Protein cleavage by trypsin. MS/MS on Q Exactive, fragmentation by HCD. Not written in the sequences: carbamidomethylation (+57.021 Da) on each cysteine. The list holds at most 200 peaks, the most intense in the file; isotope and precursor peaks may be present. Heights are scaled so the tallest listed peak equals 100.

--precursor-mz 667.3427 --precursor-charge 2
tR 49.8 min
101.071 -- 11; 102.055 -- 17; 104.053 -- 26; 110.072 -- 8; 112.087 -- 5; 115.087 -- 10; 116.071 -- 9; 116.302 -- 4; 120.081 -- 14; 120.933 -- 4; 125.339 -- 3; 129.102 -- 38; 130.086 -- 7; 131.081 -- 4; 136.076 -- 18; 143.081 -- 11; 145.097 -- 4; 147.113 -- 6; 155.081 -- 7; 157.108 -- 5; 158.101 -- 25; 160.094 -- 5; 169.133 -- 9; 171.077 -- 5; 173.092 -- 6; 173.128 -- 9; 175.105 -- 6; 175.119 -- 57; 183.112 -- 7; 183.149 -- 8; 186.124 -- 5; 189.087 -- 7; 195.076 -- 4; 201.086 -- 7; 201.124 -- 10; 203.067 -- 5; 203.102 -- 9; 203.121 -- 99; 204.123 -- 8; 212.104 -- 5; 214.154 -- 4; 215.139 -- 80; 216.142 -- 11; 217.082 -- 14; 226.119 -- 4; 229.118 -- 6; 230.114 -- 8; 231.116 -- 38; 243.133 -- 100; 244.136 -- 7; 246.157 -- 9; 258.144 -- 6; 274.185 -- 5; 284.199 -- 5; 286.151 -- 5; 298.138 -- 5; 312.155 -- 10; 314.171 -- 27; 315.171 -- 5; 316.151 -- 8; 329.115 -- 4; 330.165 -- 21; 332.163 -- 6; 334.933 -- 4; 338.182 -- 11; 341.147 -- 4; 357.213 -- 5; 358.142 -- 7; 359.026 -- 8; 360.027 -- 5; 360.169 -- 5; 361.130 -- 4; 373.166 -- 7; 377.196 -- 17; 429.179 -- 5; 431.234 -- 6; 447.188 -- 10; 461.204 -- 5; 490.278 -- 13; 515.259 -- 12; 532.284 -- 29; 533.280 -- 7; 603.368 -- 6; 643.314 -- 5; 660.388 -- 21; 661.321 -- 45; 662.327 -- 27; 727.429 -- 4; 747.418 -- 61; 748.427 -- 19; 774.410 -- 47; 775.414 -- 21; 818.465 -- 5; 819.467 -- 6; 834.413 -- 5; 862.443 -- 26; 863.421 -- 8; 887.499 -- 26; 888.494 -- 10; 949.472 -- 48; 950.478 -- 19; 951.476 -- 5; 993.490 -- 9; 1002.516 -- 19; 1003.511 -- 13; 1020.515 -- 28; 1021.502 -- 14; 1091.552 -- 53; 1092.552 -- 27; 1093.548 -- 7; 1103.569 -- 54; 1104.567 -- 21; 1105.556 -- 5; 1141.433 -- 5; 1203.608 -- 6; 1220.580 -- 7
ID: LEAASDSGLIMAR
Reliability: secure
Chemical formula: C55H96N16O20S
Error: +0.1 ppm
Matched intensity: 42%
Bond coverage: 12 of 12
Peak identities: {"102.06": "imm E", "104.05": "imm M", "112.09": "imm R-17", "157.11": "y1-18", "175.12": "y1", "212.10": "int. AAS-18", "215.14": "a2", "216.14": "a2 M+1", "230.11": "int. AAS", "243.13": "b2", "244.14": "b2 M+1", "246.16": "y2", "258.14": "int. SGL", "284.20": "int. GLI", "314.17": "b3", "315.17": "b3 M+1", "360.17": "y3-17", "377.20": "y3", "490.28": "y4", "603.37": "y5", "660.39": "y6", "747.42": "y7", "748.43": "y7 M+1", "862.44": "y8", "949.47": "y9", "950.48": "y9 M+1", "951.48": "y9 M+2", "1020.52": "y10", "1091.55": "y11", "1092.55": "y11 M+1", "1093.55": "y11 M+2", "1220.58": "y12"}